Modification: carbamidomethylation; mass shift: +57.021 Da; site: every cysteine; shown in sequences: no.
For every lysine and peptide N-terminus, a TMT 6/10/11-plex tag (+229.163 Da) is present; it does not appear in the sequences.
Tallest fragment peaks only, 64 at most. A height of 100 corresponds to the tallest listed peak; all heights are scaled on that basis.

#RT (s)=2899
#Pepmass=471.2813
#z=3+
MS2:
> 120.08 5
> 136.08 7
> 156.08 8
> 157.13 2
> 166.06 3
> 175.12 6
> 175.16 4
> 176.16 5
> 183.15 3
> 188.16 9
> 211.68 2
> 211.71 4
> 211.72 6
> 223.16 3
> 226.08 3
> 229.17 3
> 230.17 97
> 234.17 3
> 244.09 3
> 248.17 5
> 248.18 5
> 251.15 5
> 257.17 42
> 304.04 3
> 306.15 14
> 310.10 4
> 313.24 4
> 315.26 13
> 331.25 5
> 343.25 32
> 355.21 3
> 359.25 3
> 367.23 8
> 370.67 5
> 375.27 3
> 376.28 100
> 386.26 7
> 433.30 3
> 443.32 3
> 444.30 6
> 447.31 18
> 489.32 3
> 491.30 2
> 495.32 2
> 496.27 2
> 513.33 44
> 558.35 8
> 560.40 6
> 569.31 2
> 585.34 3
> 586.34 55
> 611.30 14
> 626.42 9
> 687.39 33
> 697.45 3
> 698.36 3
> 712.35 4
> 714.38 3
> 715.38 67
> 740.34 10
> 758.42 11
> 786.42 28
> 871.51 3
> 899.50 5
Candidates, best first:
#1 LENEALHK	99%
Modified residues: only the fixed ones
Theoretical neutral mass: 1410.8237 Da
Mass error: -1.1 ppm
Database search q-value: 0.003
Protein match: Shootin-1 (Shtn1, Q8K2Q9)
Marked peaks: 376.28 y1 | 513.33 y2 | 257.17 y2++ | 626.42 y3 | 697.45 y4 | 343.25 b1 | 586.34 b3 | 715.38 b4 | 786.42 b5 | 899.50 b6 | 359.25 y1-NH3 | 495.32 y2-H2O | 569.31 b3-NH3 | 698.36 b4-NH3 | 315.26 a1 | 444.30 a2 | 558.35 a3 | 687.39 a4 | 758.42 a5 | 871.51 a6 | 223.16 int. LH-CO | 226.08 int. EN-H2O | 244.09 int. EN | 251.15 int. LH | 230.17 tag ion

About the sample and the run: Sample organism: Mus musculus. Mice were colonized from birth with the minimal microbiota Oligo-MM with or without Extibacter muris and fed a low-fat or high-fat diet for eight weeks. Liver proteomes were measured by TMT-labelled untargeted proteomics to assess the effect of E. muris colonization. Sample details: material: liver. The sample was digested using trypsin. Instrument of acquisition: Q Exactive HF.